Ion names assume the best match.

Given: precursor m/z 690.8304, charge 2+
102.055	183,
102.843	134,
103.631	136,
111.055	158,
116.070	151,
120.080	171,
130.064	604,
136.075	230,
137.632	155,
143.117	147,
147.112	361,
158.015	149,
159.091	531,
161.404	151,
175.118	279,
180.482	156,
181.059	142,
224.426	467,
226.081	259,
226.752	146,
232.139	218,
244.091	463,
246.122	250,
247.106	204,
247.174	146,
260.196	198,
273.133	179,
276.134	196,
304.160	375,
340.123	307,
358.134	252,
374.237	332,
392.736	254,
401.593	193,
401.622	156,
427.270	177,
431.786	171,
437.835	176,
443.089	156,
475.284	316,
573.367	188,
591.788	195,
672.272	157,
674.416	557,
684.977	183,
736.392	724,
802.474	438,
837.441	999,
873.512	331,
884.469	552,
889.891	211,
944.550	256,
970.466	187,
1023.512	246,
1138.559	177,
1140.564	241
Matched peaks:
837.441: y7
736.392: y6
159.091: immonium W
244.091: b2
147.112: y1
374.237: y3
475.284: y4
340.123: b3-H2O
226.081: b2-H2O
358.134: b3
1023.512: y8
260.196: y2
102.055: a1
120.080: immonium F
Leading candidate: ENNWTFNTNLK
Certainty: very strong, 99%
Modifications: none; Chemical formula: C61H89N17O20; Intensity explained: 35%; Backbone bonds with an ion: 8 of 10; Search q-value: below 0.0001; Precursor neutral mass: 1379.646 Da; Order not fixed by the main ion series: E1-N2, F6-N7

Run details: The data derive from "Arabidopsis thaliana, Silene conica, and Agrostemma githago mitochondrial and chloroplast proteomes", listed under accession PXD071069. Recorded for this sample: organism: Arabidopsis thaliana; strain: Col-0; material: purified chloroplasts from rosette leaves; time: about 9 weeks after sowing; medium: potting mix, short day (10 h light); extract: PreOmics iST lysis, S-trap tryptic digest. Digestion was done with trypsin. Mass spectrometer: Q Exactive HF. Fragmentation method: HCD.